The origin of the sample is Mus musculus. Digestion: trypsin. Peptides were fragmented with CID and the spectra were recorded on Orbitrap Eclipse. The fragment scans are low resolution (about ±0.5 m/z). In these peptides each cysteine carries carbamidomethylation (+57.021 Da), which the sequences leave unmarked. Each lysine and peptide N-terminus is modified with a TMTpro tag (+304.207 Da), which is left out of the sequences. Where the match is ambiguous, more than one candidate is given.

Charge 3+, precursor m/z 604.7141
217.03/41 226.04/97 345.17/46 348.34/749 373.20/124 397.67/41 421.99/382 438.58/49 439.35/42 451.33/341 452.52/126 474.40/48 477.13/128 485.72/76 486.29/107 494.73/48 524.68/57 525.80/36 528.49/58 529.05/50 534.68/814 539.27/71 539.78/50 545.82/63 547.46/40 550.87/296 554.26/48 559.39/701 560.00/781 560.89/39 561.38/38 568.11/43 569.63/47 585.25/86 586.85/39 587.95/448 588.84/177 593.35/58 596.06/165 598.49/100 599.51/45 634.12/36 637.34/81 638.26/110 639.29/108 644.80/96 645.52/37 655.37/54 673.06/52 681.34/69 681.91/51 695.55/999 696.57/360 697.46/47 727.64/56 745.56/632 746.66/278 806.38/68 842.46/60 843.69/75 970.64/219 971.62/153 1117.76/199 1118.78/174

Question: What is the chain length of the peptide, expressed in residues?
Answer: It contains 10 residues.

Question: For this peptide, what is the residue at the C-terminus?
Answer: K = lysine.

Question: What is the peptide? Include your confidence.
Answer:
  LLLTPQFPFK [0.99]

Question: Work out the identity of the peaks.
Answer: 451.33 [y1]; 598.49 [y2]; 695.55 [y3]; 348.34 [y3++]; 534.68 [y6++]; 585.25 [y7++]; 745.56 [b4]; 421.99 [b5++]; 1117.76 [b7]; 559.39 [b7++]; 727.64 [b4-H2O]; 486.29 [y5++ or b6++]; 970.64 [y5 or b6]; 452.52 [y1 13C]; 599.51 [y2 13C]; 696.57 [y3 13C]; 746.66 [b4 13C]; 1118.78 [b7 13C]